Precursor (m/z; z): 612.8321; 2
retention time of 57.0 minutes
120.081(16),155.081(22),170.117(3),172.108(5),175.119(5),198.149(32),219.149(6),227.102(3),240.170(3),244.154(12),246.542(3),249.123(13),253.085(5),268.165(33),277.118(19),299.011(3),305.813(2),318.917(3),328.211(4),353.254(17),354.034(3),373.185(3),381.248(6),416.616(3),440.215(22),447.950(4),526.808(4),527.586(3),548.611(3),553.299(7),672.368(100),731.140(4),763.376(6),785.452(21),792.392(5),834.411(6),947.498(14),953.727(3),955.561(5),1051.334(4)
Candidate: GDPGLIPEVATR, 90%
PTMs: none; Calculated mass: 1223.6510 Da; Precursor mass error: -1.1 ppm; Cleavages seen: 5 of 11
Peak labels: 175.12 -> y1; 268.17 -> PGL internal; 381.25 -> PGLI internal; 440.22 -> b5; 526.81 -> y10^2; 553.30 -> b6; 672.37 -> y6; 785.45 -> y7; 955.56 -> y9

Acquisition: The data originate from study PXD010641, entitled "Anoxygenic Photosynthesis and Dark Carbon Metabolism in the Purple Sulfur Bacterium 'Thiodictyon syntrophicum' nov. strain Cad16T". Sample species: Candidatus Thiodictyon syntrophicum str. Cad16. Conditions of this sample: strain: Cad16T; genome: GCA_002813775.1; material: cells from in situ dialysis bag culture; medium: autotrophic Pfennig's medium II; setting: Lake Cadagno chemocline, in situ. Proteolysis: trypsin. The measurements used Q Exactive as the mass spectrometer and HCD for fragmentation.